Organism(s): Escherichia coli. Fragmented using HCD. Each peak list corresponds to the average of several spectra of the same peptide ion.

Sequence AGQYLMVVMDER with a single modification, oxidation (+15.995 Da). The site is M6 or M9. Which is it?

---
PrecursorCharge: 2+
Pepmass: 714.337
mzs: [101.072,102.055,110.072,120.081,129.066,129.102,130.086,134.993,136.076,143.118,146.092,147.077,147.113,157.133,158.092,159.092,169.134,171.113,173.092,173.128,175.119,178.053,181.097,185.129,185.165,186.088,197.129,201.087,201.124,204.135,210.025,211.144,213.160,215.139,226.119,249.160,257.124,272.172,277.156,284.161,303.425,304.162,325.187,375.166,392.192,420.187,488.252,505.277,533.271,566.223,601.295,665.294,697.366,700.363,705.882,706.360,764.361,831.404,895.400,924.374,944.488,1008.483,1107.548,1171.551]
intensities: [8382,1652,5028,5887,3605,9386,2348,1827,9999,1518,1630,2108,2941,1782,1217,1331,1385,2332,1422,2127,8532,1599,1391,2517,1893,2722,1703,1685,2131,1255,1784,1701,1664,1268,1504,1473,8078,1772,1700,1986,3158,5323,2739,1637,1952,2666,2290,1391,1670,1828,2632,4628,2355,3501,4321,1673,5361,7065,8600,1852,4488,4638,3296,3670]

It sits on M9: AGQYLMVVM[Oxidation]DER. The assignment to M9 agrees with y4 at 566.223, y5 at 665.294 and y6 at 764.361, while the assignment to M6 does not.

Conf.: very strong
What each peak is:
m/z 101.07: a2
m/z 102.06: immonium E
m/z 129.07: b2
m/z 136.08: immonium Y
m/z 158.09: y1-NH3
m/z 175.12: y1
m/z 257.12: b3
m/z 304.16: y2
m/z 392.19: a4
m/z 420.19: b4
m/z 505.28: a5
m/z 533.27: b5
m/z 566.22: y4
m/z 601.30: y5-CH4SO
m/z 665.29: y5
m/z 700.36: y6-CH4SO
m/z 764.36: y6
m/z 831.40: y7-CH4SO
m/z 895.40: y7
m/z 944.49: y8-CH4SO
m/z 1008.48: y8
m/z 1107.55: y9-CH4SO
m/z 1171.55: y9